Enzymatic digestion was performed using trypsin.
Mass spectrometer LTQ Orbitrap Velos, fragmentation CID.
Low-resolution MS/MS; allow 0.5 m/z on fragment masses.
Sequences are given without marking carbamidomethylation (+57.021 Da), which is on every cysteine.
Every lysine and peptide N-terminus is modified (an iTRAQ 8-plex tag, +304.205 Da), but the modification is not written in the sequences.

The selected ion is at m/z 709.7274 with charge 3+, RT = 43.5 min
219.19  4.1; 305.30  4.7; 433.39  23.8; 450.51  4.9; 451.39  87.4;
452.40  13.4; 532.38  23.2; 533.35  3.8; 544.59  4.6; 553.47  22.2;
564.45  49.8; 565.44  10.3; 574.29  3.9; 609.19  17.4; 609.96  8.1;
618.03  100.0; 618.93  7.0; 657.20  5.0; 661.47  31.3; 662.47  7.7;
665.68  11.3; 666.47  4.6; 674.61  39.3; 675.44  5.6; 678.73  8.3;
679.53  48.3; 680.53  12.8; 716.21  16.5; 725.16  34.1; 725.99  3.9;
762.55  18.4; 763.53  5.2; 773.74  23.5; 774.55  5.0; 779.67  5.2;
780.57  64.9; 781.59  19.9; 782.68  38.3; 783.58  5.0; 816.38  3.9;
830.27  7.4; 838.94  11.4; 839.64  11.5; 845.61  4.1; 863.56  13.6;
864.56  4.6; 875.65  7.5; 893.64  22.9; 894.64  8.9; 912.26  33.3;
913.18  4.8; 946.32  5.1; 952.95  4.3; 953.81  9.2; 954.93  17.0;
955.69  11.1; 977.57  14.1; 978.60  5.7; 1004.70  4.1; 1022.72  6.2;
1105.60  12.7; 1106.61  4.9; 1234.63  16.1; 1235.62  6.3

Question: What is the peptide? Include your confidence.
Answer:
  QVETTNQELTDLK, 99%

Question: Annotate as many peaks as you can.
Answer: b1 (433.39) | y1 (451.39) | y1 isotope (452.40) | b2 (532.38) | b2 isotope (533.35) | b7^2+ (553.47) | y2 (564.45) | y2 isotope (565.44) | b8^2+ (618.03) | b3 (661.47) | b9-H2O^2+ (665.68) | b9^2+ (674.61) | y3 (679.53) | y3 isotope (680.53) | b10-H2O^2+ (716.21) | b10^2+ (725.16) | b4 (762.55) | b11-H2O^2+ (773.74) | y4 (780.57) | y4 isotope (781.59) | b11^2+ (782.68) | b12^2+ or y12-H2O^2+ (838.94) | b5-H2O (845.61) | b5 (863.56) | b5 isotope (864.56) | y5-H2O (875.65) | y5 (893.64) | y5 isotope (894.64) | b6 (977.57) | b6 isotope (978.60) | y6-H2O (1004.70) | y6 (1022.72) | b7 (1105.60) | b7 isotope (1106.61) | b8 (1234.63) | b8 isotope (1235.62)

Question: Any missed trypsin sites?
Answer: Count: 0.